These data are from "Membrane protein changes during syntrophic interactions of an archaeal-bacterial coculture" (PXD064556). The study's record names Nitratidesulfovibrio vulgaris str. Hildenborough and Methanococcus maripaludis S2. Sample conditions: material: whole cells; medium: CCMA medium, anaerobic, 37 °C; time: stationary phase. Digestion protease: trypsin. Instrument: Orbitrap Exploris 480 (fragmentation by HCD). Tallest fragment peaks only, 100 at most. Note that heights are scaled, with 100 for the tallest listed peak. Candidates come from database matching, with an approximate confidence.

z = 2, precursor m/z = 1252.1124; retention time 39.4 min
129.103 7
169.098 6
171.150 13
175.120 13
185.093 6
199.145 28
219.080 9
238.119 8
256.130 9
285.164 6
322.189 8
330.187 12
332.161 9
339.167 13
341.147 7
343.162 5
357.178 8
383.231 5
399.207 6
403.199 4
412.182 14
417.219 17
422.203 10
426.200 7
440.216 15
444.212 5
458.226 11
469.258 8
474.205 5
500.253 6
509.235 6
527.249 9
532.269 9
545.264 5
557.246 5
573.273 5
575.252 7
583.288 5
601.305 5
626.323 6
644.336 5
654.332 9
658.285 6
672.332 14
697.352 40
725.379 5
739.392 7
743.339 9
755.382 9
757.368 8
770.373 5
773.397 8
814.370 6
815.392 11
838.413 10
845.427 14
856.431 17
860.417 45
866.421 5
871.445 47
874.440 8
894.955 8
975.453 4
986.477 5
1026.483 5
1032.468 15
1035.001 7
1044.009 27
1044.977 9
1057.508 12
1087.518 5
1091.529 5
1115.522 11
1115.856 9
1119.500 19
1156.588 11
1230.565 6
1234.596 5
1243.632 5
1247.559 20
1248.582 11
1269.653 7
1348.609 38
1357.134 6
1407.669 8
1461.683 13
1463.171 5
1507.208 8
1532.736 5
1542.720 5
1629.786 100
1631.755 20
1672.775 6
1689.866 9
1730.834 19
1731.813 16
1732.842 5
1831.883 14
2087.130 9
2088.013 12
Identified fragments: 175.120 = y(1) +R | 322.189 = y(2) +F | 469.258 = y(3) +F | 697.352 = y(5) +PM | 860.417 = y(6) +Y | 975.453 = y(7) +D | 1032.468 = y(8) +G | 1119.500 = y(9) +S | 1247.559 = y(10) +Q | 1348.609 = y(11) +T | 1461.683 = y(12) +L | 1532.736 = y(13) +A | 1629.786 = y(14) +P | 815.392 = y(14)^2+ | 1730.834 = y(15) +T | 1831.883 = y(16) +T | 1044.009 = y(19)^2+ +PSA | 1087.518 = y(20)^2+ +S | 199.145 = b(2) +VV | 330.187 = b(3) +M | 417.219 = b(4) +S | 601.305 = b(6) +PS | 773.397 = b(8) +AT | 874.440 = b(9) +T | 986.477 = y(18)-18^2+ | 1035.001 = y(19)-18^2+ | 399.207 = b(4)-18 | 583.288 = b(6)-18 | 654.332 = b(7)-18 | 755.382 = b(8)-18 | 856.431 = b(9)-18 | 171.150 = a(2) | 169.098 = internal-PA | 185.093 = internal-SP | 219.080 = internal-MS | 238.119 = internal-PSA-18 | 256.130 = internal-PSA | 343.162 = internal-SPSA | 357.178 = internal-PSAT | 383.231 = internal-TPAL | 458.226 = internal-PSATT
Putative peptide: VVMSPSATTPALTQSGDYPMFFR
Chance of being right: 0.99
PTMs: none
Elemental formula: C112H171N27O34S2
Calculated monoisotopic mass: 2502.1923 Da
Precursor error: +7.2 ppm
Share of listed intensity explained: 55%